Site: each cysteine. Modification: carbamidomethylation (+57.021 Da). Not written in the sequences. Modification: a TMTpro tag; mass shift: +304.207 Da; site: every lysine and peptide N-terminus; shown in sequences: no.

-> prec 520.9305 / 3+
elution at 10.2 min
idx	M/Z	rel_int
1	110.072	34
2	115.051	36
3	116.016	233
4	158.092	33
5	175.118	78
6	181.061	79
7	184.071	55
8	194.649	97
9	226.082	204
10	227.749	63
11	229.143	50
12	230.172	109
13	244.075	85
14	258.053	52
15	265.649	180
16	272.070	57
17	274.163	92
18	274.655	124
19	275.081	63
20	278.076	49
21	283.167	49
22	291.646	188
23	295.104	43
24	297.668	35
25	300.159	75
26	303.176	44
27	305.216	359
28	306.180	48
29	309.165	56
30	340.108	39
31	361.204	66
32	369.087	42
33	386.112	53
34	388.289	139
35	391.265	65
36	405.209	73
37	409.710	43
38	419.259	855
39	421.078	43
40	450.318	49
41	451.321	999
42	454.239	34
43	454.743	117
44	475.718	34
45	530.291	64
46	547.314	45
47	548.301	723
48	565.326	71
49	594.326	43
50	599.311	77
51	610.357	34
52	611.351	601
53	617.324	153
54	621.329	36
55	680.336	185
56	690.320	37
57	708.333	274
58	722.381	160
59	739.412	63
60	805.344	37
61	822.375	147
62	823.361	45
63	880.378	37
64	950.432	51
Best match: NECNQCK
Posterior probability: 0.99
Alternatives: n/a
Chemical formula: C50[13C]14H107N15[15N]4O21S2
Monoisotopic mass: 1559.7681 Da
Bond coverage: 6 of 6
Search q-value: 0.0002
From protein: RNA-binding protein FUS (FUS, P35637)
Taxon: Homo sapiens
Fragment matches:
- y1+, 451.321
- b1+, 419.259
- b2+, 548.301
- y2+, 611.351
- intact tag, 305.216
- b3+, 708.333
- a3+, 680.336
- y3-NH3+, 722.381
- b4+, 822.375
- a1+, 391.265
- b2-H2O+, 530.291
- y3+, 739.412
- int CN, 275.081
- b5+, 950.432
- y2++, 306.180
- y2-NH3+, 594.326
- b4-NH3+, 805.344
- b3-H2O+, 690.320
- y2-NH3++, 297.668

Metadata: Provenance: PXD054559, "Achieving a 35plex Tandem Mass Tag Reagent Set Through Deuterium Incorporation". The sample was prepared from Homo sapiens. Conditions of this sample: material: cells. Enzyme used for proteolysis: trypsin. Fragmented using HCD.